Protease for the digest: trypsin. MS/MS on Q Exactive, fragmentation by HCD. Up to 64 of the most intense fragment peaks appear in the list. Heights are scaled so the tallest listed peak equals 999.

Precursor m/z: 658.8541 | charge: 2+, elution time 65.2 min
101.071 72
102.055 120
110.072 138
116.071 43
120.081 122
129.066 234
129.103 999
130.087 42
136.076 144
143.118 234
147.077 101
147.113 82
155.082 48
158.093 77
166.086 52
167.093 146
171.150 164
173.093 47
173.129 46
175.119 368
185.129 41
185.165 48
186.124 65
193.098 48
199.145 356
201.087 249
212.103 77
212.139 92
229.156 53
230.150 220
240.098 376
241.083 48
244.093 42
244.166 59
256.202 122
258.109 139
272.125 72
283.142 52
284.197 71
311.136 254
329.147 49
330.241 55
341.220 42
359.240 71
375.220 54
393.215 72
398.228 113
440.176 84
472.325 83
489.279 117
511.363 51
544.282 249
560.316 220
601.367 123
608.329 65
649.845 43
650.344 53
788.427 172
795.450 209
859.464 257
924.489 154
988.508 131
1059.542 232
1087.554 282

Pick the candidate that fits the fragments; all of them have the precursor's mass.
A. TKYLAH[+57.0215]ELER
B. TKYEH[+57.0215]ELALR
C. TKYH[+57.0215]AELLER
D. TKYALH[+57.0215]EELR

Choice B, TKYEH[+57.0215]ELALR. The matched b and y ions number 7 for A, 12 for B, 7 for C and 7 for D.

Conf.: good
Annotated peaks: 175.119 [y1]; 1087.554 [y8]; 544.282 [y8^2]; 230.150 [b2]; 795.450 [y6]; 924.489 [y7]; 136.076 [imm. Y]; 110.072 [imm. H]; 601.367 [y5]; 102.055 [imm. E]; 398.228 [y6^2]; 212.139 [b2-H2O]; 472.325 [y4]; 158.093 [y1-NH3]; 393.215 [b3]; 359.240 [y3]; 608.329 [y9^2]; 650.344 [prec-NH3^2]; 649.845 [prec-H2O^2]